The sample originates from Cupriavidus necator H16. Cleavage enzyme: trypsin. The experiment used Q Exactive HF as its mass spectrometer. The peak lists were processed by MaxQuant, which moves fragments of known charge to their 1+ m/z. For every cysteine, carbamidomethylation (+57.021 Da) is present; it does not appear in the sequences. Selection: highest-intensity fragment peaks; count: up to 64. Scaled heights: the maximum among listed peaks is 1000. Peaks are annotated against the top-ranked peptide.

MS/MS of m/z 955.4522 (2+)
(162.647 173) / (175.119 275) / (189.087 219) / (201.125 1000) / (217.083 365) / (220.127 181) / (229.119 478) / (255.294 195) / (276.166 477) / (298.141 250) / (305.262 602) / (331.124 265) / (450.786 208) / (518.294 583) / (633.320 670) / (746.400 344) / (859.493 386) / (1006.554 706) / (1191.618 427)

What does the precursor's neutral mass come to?
That works out to 1908.890 Da: (m/z − 1.00728) × 2.

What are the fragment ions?
- 175.119: y(1) +R
- 276.166: y(2) +T
- 518.294: y(4) +LE
- 633.320: y(5) +D
- 746.400: y(6) +I
- 859.493: y(7) +L
- 1006.554: y(8) +F
- 229.119: b(2) +DI
- 298.141: b(3)-H2O
- 201.125: a(2)
- 189.087: internal SE-CO
- 217.083: internal SE
- 331.124: internal SEN

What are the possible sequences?
DISENCGQFLIDLETR (0.99)

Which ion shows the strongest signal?
m/z 201.125 corresponds to a(2), i.e. the first 2 residues (DI), charge 1+, minus CO.

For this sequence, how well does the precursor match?
Taking 955.4516 as the calculated m/z, the error equals +0.6 ppm.